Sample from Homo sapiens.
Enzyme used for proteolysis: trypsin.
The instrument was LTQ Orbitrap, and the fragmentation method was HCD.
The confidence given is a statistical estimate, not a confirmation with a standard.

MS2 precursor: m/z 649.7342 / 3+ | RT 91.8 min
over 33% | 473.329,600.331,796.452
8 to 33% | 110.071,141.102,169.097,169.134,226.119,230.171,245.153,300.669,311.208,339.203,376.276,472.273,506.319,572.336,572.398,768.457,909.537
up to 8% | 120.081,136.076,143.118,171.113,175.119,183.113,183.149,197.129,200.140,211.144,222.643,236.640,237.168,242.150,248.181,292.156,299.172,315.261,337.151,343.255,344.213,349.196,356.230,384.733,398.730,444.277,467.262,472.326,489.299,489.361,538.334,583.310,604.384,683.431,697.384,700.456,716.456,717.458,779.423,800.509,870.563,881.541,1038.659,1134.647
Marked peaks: 376.276: y1+ +K(tmt), 473.329: y2+ +P, 237.168: y2++, 572.398: y3+ +V, 700.456: y4+ +Q, 870.563: y6+ +GL, 1038.659: y8+ +PA, 344.213: b1+ +(tmt)-N, 472.273: b2+ +Q, 600.331: b3+ +Q, 697.384: b4+ +P, 796.452: b5+ +V, 909.537: b6+ +L, 1134.647: b9+ +PAG, 683.431: y4-NH3+, 583.310: b3-NH3+, 779.423: b5-NH3+, 444.277: a2+, 572.336: a3+, 768.457: a5+, 881.541: a6+, 141.102: int PA-CO, 143.118: int GL-CO, 169.097: int PA, 169.134: int PV-CO, 171.113: int GL, 183.149: int LP-CO, 197.129: int PV, 211.144: int LP, 226.119: int QP, 242.150: int LQ, 299.172: int GLQ, 339.203: int LPAG, 467.262: int PAGLQ, 230.171: whole tag
Best match: (tmt)-NQQPVLPAGLQVPK(tmt)
Assignment confidence: 99%
Lower-ranked matches: none found
Modified residues: a TMT 6/10/11-plex tag on the N-terminus and a TMT 6/10/11-plex tag on K14; Elemental formula: C83[13C]8H153N21[15N]2O23; Calculated mass: 1946.1719 Da; Matched intensity: 78%; Backbone bonds with an ion: 12 of 13; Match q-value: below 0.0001; Protein: Exosome complex component 10 (EXOSC10, Q01780); Position in protein: 137-150; Organism: Homo sapiens; Neutral mass: 1946.181 Da; Order not shown by the fragments: P7-A8